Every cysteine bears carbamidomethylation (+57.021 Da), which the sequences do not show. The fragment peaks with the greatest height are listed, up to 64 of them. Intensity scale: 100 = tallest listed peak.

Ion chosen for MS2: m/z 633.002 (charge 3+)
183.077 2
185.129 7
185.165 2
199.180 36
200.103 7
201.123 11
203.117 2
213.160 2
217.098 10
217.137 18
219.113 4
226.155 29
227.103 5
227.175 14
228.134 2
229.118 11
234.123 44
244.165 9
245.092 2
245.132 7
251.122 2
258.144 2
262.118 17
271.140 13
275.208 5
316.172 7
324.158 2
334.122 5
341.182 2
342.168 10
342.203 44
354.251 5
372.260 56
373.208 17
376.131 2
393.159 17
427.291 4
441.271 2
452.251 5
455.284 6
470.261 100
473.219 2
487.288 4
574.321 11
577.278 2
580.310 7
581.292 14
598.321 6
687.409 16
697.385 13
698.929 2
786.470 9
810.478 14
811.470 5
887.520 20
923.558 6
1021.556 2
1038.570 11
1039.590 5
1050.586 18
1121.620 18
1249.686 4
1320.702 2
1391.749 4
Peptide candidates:
- NFMIAAQAYTVLSDPKK (prob. 99%)
Modifications: none
Monoisotopic mass: 1895.9815 Da
Bond coverage: 14 of 16
Taxon: Leishmania mexicana
Annotated peaks:
y2	275.21
y3	372.26
y4	487.29
y5	574.32
y6	687.41
y7	786.47
y8	887.52
y9	1050.59
y10	1121.62
y11	1249.69
y12	1320.70
y13	1391.75
b2	262.12
b3	393.16
b5	577.28
y3-H2O	354.25
y4-NH3	470.26
b2-NH3	245.09
b3-NH3	376.13
a2	234.12
internal IA	185.13
internal VL-CO	185.17
internal AQ	200.10
internal TV	201.12
internal VL	213.16
internal MI-CO	217.14
internal PK	226.16
internal MI	245.13
internal AAQ	271.14
internal DPK	341.18
Probable second peptide in the scan: LLDLLVQPPEK, 2+, precursor 632.88. Ions: b2 227.18, b3 342.20, y3 373.21, b4 455.28, y5 598.32, y6 697.39, y7 810.48, y8 923.56

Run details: The specimen is from Leishmania mexicana MHOM/GT/2001/U1103. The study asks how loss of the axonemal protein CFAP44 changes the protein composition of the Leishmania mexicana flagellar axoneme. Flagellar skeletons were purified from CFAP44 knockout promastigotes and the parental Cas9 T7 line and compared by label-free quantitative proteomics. Experimental condition: strain: MHOM/GT/2001/U1103 Cas9 T7; material: flagellar skeletons (axonemes) of promastigotes; genotype: parental (Cas9 T7); extract: detergent- and salt-insoluble flagellar skeleton fraction. The peptides result from digestion with trypsin. Spectra from Q Exactive, fragmentation method HCD.